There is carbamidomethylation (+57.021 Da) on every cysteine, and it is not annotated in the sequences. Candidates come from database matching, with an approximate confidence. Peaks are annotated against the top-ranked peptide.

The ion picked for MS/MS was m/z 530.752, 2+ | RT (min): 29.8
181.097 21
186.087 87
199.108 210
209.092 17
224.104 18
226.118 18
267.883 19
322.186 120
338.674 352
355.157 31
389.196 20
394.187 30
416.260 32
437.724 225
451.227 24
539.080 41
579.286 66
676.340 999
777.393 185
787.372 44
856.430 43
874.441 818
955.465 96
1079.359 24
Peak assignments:
322.186	y2 +FR
451.227	y3 +E
579.286	y4 +Q
676.340	y5 +P
338.674	y5^2
777.393	y6 +T
389.196	y6^2
874.441	y7 +P
437.724	y7^2
186.087	b2 +NA
856.430	y7-H2O
181.097	internal-PT-H2O
199.108	internal-PT
226.118	internal-PQ
What it could be:
#1 NAPTPQEFR as its M+1 isotope 60%
#2 N[+0.9840]APTPQEFR 30%
Deamidation and a 13C precursor both add about 1 Da.
Species: Homo sapiens

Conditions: The sample was obtained from Homo sapiens. Sample details: material: exosomes (extracellular vesicles) from AML blasts; clinical group: acute myeloid leukemia; method: LC-MS/MS, Q Exactive. The protease used was trypsin. Fragmentation: HCD.